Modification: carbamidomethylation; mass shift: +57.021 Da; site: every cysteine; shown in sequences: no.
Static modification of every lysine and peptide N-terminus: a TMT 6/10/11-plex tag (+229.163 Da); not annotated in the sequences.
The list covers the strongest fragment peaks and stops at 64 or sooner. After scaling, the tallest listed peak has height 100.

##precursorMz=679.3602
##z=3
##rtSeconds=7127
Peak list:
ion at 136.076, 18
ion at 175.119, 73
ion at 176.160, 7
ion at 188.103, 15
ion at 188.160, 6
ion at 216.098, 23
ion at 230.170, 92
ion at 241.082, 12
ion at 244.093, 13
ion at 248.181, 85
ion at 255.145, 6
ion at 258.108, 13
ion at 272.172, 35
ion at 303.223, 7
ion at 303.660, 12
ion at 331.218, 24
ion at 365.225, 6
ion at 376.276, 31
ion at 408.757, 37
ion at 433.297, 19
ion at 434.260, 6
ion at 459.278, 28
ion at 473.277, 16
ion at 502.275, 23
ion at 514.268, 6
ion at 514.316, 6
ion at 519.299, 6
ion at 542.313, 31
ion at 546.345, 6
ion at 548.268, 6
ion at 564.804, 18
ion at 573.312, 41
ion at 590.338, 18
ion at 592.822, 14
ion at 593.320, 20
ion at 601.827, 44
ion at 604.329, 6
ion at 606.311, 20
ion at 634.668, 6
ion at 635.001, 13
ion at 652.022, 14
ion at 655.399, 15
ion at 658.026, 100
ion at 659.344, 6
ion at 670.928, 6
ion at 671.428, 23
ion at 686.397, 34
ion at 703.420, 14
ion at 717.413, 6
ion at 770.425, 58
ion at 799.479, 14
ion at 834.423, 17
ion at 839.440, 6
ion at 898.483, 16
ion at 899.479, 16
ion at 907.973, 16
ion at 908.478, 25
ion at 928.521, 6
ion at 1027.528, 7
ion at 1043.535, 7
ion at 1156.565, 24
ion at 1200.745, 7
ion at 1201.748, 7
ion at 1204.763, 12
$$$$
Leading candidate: TQM[+15.9949]LDQEELLASTRR
Certainty: high, 99%
Other candidates: none
Monoisotopic mass: 2035.0571 Da; Explained intensity: 62%; Cleavages seen: 11 of 14; Source protein: Kinesin-1 heavy chain (KIF5B, P33176); Residues: 451-465; Taxon: Homo sapiens; Measured neutral mass: 2035.059 Da; Order not fixed by the main ion series: Q6-E7, S12-R14
What each peak is: {"y1": 175.119, "intact tag": 230.170, "a1": 303.223, "b1": 331.218, "y7^2": 408.757, "b2": 459.278, "y8^2": 473.277, "y4-NH3": 502.275, "y4": 519.299, "b3-CH4SO": 542.313, "y5-NH3": 573.312, "y5": 590.338, "y10-H2O^2": 592.822, "y10-NH3^2": 593.320, "y10^2": 601.827, "b3": 606.311, "b4-CH4SO": 655.399, "prec-CH4SO^3": 658.026, "y11^2": 659.344, "y6-NH3": 686.397, "y6": 703.420, "b5-CH4SO": 770.425, "y7-NH3": 799.479, "b5": 834.423, "b6-CH4SO": 898.483, "b6-CH4SO isotope": 899.479, "y8-NH3": 928.521, "b7-CH4SO": 1027.528, "b8-CH4SO": 1156.565}

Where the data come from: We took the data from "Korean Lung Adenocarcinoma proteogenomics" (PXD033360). The sample derives from Homo sapiens. Cryo-pulverized tissue lysed in 8 M urea, reduced, alkylated, LysC/trypsin digested, TMT 10-plex labelled, high-pH reversed-phase fractionated (24 fractions), nanoLC C18 50 cm, 180 min gradient, Q Exactive DDA HCD. For digestion, trypsin was used. The measurements used Q Exactive as the mass spectrometer and HCD for fragmentation.